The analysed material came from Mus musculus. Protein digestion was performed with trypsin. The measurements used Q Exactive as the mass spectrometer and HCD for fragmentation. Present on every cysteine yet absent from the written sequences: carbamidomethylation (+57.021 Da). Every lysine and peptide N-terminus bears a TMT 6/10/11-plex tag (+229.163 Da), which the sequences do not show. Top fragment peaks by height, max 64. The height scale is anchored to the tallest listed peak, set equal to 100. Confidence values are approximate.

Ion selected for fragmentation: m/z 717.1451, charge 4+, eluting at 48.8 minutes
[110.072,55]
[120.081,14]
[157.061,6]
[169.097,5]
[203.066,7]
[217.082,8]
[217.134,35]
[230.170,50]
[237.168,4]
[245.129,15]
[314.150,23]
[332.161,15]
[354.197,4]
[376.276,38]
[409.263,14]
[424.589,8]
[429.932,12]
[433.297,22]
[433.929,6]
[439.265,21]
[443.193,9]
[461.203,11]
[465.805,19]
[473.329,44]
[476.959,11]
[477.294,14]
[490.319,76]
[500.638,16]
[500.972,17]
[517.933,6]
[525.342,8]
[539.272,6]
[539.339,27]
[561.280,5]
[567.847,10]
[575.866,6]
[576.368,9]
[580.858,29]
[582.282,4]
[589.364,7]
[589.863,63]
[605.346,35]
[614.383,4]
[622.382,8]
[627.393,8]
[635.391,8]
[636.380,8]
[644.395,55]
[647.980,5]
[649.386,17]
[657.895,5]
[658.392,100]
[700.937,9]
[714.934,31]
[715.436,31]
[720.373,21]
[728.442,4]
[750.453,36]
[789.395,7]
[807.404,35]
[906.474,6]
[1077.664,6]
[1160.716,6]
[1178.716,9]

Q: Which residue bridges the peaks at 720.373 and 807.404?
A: The residue mass of serine (S) is 87.032, which matches the gap of 87.031.

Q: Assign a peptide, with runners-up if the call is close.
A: TKEIFTHLAPFSEVSDDGGK 0.99

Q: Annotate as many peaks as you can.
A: imm. H 110.072, imm. F 120.081, int AP 169.097, int SD 203.066, int SE 217.082, int PF-CO 217.134, tag ion 230.170, int PF 245.129, int PFS-H2O 314.150, int PFS 332.161, y(1) 376.276, b(3)++ 409.263, y(2) 433.297, b(7)+++ 439.265, int PFSE 461.203, b(4)++ 465.805, b(8)+++ 476.959, b(8)+++ isotope 477.294, y(3) 490.319, b(9)+++ 500.638, b(9)+++ isotope 500.972, b(5)++ 539.339, b(6)-H2O++ 580.858, b(6)++ 589.863, y(4) 605.346, b(7)-H2O++ 649.386, b(7)++ 658.392, b(8)++ 714.934, b(8)++ isotope 715.436, y(5) 720.373, b(9)++ 750.453, y(6)-H2O 789.395, y(6) 807.404, y(7) 906.474, b(5) 1077.664, b(6)-H2O 1160.716, b(6) 1178.716

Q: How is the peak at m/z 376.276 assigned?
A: Ion y(1) is the peak at m/z 376.276: the last residue (K), charge 1+.